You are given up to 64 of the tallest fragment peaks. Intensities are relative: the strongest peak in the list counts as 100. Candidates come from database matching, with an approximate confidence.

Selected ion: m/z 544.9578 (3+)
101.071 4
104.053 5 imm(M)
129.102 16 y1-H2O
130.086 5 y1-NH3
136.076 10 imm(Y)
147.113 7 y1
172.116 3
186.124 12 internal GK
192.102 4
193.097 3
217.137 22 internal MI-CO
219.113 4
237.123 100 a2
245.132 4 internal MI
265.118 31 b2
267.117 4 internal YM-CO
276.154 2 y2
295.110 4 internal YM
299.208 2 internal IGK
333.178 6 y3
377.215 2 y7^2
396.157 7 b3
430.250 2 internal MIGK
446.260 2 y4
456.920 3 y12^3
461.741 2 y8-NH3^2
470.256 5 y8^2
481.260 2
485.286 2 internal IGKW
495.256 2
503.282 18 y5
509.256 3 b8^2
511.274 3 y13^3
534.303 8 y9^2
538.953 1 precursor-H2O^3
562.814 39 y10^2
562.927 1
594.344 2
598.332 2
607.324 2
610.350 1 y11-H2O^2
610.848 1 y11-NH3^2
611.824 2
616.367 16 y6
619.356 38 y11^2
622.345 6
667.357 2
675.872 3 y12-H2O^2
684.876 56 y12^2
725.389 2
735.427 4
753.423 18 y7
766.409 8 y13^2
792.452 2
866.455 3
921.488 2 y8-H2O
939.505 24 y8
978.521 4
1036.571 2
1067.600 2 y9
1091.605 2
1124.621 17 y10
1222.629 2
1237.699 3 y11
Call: TYMIGKWHLGLGEK, near certain
Modifications: none; Formula: C76H117N19O19S; Monoisotopic mass: 1631.8494 Da; Share of listed intensity explained: 90%; Backbone bonds with an ion: 13 of 13; Protein match: Sulfatase (Amuc_0121, B2ULS2); Location: 126-139; Organism: Akkermansia muciniphila

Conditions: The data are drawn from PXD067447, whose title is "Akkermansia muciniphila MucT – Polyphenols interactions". Source organism: Akkermansia muciniphila ATCC BAA-835. Experimental condition: strain: MucT (ATCC BAA-835); material: cells; medium: basal medium; treatment: vehicle control; time: 21 h. Proteins were subjected to digestion with trypsin. Instrument: Orbitrap Exploris 480, HCD.